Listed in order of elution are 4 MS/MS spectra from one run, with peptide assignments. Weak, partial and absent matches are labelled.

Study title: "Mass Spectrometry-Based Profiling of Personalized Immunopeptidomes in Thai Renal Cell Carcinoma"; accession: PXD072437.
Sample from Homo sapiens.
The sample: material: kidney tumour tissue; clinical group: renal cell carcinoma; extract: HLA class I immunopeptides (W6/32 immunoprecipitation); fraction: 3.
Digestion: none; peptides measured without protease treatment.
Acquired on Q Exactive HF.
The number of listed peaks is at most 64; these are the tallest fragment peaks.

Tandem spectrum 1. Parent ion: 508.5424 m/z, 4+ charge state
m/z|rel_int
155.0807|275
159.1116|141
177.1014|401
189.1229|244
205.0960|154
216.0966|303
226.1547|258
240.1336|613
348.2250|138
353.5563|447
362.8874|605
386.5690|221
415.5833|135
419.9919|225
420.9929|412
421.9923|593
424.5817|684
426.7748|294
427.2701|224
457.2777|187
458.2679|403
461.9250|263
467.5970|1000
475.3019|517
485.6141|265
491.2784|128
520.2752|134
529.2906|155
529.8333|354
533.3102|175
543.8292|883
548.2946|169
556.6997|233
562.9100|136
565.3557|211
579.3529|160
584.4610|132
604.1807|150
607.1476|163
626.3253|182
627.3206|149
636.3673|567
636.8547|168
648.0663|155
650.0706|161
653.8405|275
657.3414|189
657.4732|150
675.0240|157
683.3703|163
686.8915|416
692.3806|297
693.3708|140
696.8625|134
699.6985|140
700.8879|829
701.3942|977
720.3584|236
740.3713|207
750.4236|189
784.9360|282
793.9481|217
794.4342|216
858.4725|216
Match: ELRARLLPHANEVSQKIG
Conf.: 95%
Modifications: none
Precursor error: +1.0 ppm
Explained intensity: 44%
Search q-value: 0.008
Residues the ladder does not order: E1-L7, I17-G18
Peak annotations: 467.5970 -> b12(3+) | 701.3942 -> b12(2+) isotope | 543.8292 -> b9(2+) | 700.8879 -> b12(2+) | 424.5817 -> b11(3+) | 362.8874 -> b9(3+) | 636.3673 -> b11(2+) | 475.3019 -> b8(2+) | 692.3806 -> b12-NH3(2+) | 426.7748 -> b7(2+) | 784.9360 -> b14-H2O(2+) | 189.1229 -> y2 | 386.5690 -> b10(3+) | 793.9481 -> b14(2+) | 750.4236 -> b13(2+) | 457.2777 -> int SQKI | 579.3529 -> b10(2+) | 159.1116 -> y3(2+)

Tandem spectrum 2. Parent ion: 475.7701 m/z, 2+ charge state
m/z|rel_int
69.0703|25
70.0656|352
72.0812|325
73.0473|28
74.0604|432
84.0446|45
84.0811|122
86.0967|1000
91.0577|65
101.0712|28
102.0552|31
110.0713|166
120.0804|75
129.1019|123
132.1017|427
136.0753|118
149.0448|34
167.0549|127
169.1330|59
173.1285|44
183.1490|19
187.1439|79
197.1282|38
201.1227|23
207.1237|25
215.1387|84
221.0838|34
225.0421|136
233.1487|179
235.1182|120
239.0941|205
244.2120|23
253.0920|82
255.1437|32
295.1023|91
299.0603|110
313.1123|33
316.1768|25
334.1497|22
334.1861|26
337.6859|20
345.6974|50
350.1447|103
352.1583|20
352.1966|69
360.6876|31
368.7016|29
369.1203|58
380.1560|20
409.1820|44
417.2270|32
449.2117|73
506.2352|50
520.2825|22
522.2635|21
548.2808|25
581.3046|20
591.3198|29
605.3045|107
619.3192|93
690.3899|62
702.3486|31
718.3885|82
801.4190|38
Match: VPHDVGLTI
Conf.: 98%
Modifications: none
Precursor error: +2.5 ppm
Explained intensity: 67%
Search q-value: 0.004
Residues the ladder does not order: V1-P2
Peak annotations: 86.0967 -> imm(L/I) | 74.0604 -> imm(T) | 132.1017 -> y1 | 70.0656 -> imm(P) | 72.0812 -> imm(V) | 233.1487 -> y2 | 110.0713 -> imm(H) | 235.1182 -> int PH | 605.3045 -> b6 | 350.1447 -> int PHD | 619.3192 -> int PHDVGL | 215.1387 -> y2-H2O | 718.3885 -> b7 | 253.0920 -> int HD | 449.2117 -> b4 | 690.3899 -> a7 | 169.1330 -> a2 | 506.2352 -> int PHDVG | 409.1820 -> int HDVG | 801.4190 -> b8-H2O | 197.1282 -> b2 | 417.2270 -> y8-H2O(2+) | 368.7016 -> y7-H2O(2+) | 334.1861 -> b3 | 207.1237 -> int PH-CO | 548.2808 -> b5 | 316.1768 -> b3-H2O | 520.2825 -> a5 | 352.1583 -> int HDV

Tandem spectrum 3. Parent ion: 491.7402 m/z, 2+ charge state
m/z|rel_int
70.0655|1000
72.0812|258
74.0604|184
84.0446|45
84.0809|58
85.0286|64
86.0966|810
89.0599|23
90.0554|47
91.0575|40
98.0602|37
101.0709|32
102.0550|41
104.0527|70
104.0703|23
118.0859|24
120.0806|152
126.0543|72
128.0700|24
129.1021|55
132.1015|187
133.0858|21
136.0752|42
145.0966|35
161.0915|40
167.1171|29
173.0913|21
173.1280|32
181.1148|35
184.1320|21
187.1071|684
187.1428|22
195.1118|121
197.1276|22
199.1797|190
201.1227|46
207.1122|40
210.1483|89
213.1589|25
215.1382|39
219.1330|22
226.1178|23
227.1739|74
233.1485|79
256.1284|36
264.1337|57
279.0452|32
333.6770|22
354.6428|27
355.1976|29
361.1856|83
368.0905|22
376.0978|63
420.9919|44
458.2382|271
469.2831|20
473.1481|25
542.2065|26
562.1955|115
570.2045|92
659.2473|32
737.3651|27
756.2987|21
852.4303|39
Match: no peptide assigned

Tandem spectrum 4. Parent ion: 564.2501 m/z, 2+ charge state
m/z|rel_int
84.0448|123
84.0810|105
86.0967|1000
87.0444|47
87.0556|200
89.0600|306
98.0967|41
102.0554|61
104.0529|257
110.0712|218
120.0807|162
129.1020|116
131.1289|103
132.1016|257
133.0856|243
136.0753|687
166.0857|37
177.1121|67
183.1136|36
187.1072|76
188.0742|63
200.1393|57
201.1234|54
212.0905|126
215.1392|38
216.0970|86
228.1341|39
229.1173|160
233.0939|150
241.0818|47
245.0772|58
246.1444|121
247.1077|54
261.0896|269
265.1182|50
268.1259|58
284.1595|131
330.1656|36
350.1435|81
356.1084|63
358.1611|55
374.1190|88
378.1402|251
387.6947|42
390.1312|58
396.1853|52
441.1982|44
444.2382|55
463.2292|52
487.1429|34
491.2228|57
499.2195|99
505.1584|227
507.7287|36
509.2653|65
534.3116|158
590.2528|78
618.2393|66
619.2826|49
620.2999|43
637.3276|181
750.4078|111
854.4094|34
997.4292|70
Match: MEEDIYTNL
Conf.: 99%
Modifications: none
Precursor error: +0.4 ppm
Explained intensity: 53%
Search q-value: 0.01
Residues the ladder does not order: M1-E2, Y6-T7
Peak annotations: 86.0967 -> imm(L/I) | 136.0753 -> imm(Y) | 261.0896 -> b2 | 132.1016 -> y1 | 104.0529 -> imm(M) | 505.1584 -> b4 | 87.0556 -> imm(N) | 229.1173 -> y2-NH3 | 233.0939 -> a2 | 84.0448 -> imm(E-H2O) | 246.1444 -> y2 | 374.1190 -> int EED | 216.0970 -> int TN | 618.2393 -> b5 | 356.1084 -> int EED-H2O | 102.0554 -> imm(E) | 390.1312 -> b3 | 245.0772 -> int ED | 358.1611 -> int EDI | 247.1077 -> int YT-H2O | 265.1182 -> int YT | 228.1341 -> y2-H2O | 330.1656 -> y3-NH3 | 487.1429 -> b4-H2O